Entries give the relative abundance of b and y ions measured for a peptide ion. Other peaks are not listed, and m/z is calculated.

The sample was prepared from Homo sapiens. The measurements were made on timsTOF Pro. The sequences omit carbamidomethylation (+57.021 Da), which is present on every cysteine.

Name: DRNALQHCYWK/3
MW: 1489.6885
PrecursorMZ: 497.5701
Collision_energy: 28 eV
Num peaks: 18
229.111 30 b4(2+)
333.192 29 y2
349.683 41 b6(2+)
386.178 51 b3
397.176 59 y5(2+)
418.212 63 b7(2+)
457.215 59 b4
496.255 23 y3
498.227 100 b8(2+)
553.266 10 y8(2+)
570.299 55 b5
579.759 60 b9(2+)
610.287 17 y9(2+)
656.286 32 y4
698.358 65 b6
793.345 30 y5
835.417 20 b7
921.404 28 y6

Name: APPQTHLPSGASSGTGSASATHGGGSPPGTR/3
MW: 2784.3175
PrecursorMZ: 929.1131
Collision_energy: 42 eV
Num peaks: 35
461.728 57 y10(2+)
495.256 50 b5
512.252 20 y11(2+)
527.294 33 y5
591.286 55 y13(2+)
614.326 58 y6
626.805 68 y14(2+)
632.315 39 b6
671.347 35 y7
698.832 20 y16(2+)
723.852 25 b16(2+)
728.369 42 y8
745.399 100 b7
749.356 39 y17(2+)
767.368 41 b17(2+)
785.390 56 y9
802.887 69 b18(2+)
864.898 52 y20(2+)
922.449 47 y10
928.928 54 y22(2+)
929.484 23 b9
1000.975 57 b22(2+)
1020.970 55 y24(2+)
1023.497 45 y11
1029.485 33 b23(2+)
1077.512 39 y25(2+)
1130.023 50 b26(2+)
1146.042 54 y26(2+)
1181.566 9 y13
1196.565 41 y27(2+)
1252.603 21 y14
1260.595 22 y28(2+)
1309.121 37 y29(2+)
1533.729 38 b17
1554.726 10 y18

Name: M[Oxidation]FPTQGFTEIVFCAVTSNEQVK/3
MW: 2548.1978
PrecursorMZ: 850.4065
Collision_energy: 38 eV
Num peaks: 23
374.240 43 y3
392.164 75 b3
493.212 8 b4
503.282 62 y4
568.274 59 y10(2+)
617.325 72 y5
621.270 42 b5
641.808 50 y11(2+)
678.292 35 b6
704.357 59 y6
805.405 100 y7
825.360 41 b7
904.473 54 y8
926.408 41 b8
975.511 35 y9
1055.450 23 b9
1128.054 52 y20(2+)
1135.541 41 y10
1168.534 36 b10
1267.603 33 b11
1282.610 20 y11
1381.678 26 y12
1414.671 62 b12